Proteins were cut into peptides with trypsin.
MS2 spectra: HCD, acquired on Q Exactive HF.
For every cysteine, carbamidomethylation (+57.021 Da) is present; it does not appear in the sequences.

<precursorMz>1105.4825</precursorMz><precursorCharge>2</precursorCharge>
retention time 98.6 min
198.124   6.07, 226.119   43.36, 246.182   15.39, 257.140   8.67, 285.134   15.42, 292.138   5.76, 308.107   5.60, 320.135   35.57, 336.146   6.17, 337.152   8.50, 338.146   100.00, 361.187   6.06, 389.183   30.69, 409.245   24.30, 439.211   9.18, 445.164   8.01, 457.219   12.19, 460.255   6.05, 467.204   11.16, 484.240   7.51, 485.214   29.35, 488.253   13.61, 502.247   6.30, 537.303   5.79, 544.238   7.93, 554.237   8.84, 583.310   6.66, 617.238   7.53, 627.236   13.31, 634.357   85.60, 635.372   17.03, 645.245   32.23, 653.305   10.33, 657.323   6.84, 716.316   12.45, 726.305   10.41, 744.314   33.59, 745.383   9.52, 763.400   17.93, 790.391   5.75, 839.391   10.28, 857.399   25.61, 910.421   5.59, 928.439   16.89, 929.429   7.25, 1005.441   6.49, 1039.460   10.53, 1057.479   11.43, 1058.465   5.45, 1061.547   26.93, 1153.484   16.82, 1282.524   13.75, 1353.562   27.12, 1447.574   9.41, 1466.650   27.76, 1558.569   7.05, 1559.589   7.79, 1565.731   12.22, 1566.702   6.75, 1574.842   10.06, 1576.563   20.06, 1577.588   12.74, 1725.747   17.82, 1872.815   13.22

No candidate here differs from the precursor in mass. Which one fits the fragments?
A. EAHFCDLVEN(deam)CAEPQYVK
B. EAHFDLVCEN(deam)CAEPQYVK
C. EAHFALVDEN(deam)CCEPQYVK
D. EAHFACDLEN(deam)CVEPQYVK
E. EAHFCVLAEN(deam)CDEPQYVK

Option E. The counts of b and y ions that match are 13 for A, 11 for B, 11 for C, 11 for D and 20 for E.

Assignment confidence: probable
Fragment assignments: internal-PQ-CO 198.124 | internal-PQ 226.119 | y2+ 246.182 | internal-HF-CO 257.140 | internal-HF 285.134 | internal-FC 308.107 | b3-H2O+ 320.135 | b3+ 338.146 | internal-PQY 389.183 | y3+ 409.245 | internal-HFC 445.164 | a4+ 457.219 | b4-H2O+ 467.204 | b4+ 485.214 | internal-PQYV 488.253 | y4+ 537.303 | internal-HFCV 544.238 | b5-H2O+ 627.236 | y5+ 634.357 | b5+ 645.245 | a6+ 716.316 | b6-H2O+ 726.305 | b6+ 744.314 | y6-H2O+ 745.383 | y6+ 763.400 | b7-H2O+ 839.391 | b7+ 857.399 | b8-H2O+ 910.421 | b8+ 928.439 | y16++ 1005.441 | b9-H2O+ 1039.460 | b9+ 1057.479 | y9+ 1153.484 | y10+ 1282.524 | y11+ 1353.562 | b12+ 1447.574 | y12+ 1466.650 | b13-NH3+ 1559.589 | y14+ 1725.747 | y15+ 1872.815